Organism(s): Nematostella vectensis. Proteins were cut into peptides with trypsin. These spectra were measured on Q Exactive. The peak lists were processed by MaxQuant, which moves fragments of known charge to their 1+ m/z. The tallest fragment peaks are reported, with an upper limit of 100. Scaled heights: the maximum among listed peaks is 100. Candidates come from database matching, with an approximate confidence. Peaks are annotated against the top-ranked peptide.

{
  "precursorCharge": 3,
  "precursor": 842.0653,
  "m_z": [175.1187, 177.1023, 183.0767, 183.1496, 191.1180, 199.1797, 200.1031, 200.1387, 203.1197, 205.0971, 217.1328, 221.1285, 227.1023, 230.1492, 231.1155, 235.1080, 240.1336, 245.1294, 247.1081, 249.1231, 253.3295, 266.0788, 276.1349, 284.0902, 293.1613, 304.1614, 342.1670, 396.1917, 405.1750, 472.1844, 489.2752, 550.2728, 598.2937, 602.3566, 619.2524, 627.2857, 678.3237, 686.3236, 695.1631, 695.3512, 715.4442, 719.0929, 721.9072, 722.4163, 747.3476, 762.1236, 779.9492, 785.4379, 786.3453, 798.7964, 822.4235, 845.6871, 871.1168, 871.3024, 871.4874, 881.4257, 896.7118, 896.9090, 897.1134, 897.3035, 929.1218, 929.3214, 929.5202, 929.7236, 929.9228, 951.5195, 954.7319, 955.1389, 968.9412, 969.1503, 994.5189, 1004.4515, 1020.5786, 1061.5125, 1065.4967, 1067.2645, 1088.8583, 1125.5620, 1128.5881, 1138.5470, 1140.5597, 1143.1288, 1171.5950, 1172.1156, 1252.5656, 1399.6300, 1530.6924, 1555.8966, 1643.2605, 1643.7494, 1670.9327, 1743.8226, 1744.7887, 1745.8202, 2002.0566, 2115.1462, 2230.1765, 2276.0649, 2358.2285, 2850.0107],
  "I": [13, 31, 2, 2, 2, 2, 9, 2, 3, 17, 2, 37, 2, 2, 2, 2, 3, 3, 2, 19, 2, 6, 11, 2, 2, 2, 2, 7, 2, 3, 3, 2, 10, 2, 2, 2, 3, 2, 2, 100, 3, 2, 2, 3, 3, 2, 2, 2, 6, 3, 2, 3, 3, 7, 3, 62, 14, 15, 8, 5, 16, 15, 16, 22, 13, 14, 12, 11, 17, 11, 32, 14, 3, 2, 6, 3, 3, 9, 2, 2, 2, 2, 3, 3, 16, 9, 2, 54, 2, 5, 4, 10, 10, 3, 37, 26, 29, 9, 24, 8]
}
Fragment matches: 175.12 [y(1) +R], 304.16 [y(2) +E], 598.29 [y(4) +FF], 695.35 [y(5) +P], 881.43 [y(6) +W], 994.52 [y(7) +L], 1125.56 [y(8) +M], 1743.82 [y(14)], 2276.06 [y(19)], 1138.55 [y(19)^2], 249.12 [b(2) +TF], 396.19 [b(3) +F], 1252.57 [b(12)], 1399.63 [b(13) +F], 1530.69 [b(14) +M], 1643.75 [b(15) +L], 678.32 [y(5)-NH3], 231.12 [b(2)-H2O], 221.13 [a(2)], 276.13 [int. FAG], 405.18 [int. FAGE], 472.18 [int. PGMAD], 619.25 [int. PGMADF]
Peptide candidates:
#1 TFFAGEKPGMADFMLWPFFER (confidence 99%)
Calculated mass: 2523.1755 Da | Intensity explained: 38% | Measured neutral mass: 2523.174 Da | Residues whose order the peaks leave open: T1-F2, A4-K7, P8-D12